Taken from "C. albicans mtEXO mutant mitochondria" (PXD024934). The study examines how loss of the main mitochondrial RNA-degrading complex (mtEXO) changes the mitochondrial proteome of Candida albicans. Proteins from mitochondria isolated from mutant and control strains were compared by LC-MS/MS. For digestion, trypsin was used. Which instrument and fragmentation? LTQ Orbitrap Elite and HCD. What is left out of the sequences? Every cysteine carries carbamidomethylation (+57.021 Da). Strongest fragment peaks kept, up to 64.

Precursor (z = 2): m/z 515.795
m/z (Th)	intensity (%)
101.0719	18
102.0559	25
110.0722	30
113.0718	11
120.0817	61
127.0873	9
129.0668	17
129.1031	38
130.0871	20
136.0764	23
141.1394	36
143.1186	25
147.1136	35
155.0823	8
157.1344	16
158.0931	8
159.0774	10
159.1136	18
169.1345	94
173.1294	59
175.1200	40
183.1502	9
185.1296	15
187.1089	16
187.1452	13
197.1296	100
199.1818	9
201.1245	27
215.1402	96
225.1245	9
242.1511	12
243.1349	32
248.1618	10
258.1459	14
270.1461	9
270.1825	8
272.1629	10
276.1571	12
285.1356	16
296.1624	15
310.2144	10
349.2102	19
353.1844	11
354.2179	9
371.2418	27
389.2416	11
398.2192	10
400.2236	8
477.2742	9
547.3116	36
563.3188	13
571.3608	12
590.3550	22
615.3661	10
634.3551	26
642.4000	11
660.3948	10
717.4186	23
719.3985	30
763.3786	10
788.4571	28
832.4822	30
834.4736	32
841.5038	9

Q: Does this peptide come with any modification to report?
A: Negative.

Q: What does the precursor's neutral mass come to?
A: Using (m/z − 1.00728) × 2, the mass is 1029.575 Da.

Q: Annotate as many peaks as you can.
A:
147.1136 y1 +K
276.1571 y2 +E
389.2416 y3 +L
547.3116 y5 +SA
660.3948 y6 +I
717.4186 y7 +G
788.4571 y8 +A
243.1349 b2 +EI
129.1031 y1-H2O
130.0871 y1-NH3
258.1459 y2-H2O
225.1245 b2-H2O
296.1624 b3-H2O
353.1844 b4-H2O
102.0559 a1
215.1402 a2
242.1511 int. IAG
272.1629 int. ISA

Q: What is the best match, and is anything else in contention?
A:
1. EIAGISALEK (0.99)

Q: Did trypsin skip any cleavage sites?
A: Zero missed sites.

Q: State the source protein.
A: Peroxisomal targeting signal receptor (PEX5, O74711), residues 346 to 355.

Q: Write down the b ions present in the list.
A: b2.

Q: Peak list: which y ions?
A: y1, y2, y3, y5, y6, y7 and y8.